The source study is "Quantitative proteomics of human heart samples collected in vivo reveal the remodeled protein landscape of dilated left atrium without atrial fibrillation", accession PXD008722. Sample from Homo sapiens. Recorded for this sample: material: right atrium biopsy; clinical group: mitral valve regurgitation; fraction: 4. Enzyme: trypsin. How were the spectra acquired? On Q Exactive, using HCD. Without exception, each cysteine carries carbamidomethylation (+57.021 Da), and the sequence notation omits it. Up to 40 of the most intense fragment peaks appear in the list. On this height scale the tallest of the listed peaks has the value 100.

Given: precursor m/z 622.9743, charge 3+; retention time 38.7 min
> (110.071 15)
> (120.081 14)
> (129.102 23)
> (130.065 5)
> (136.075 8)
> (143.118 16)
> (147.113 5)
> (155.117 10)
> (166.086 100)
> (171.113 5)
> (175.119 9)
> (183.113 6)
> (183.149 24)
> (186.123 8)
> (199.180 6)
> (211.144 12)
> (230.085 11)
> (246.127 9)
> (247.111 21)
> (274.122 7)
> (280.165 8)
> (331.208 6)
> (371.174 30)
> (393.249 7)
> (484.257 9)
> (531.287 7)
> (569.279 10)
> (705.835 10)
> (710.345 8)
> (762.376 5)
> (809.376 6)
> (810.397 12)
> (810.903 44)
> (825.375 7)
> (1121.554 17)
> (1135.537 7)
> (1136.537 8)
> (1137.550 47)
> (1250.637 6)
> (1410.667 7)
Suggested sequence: not identified
Precursor neutral mass: 1865.901 Da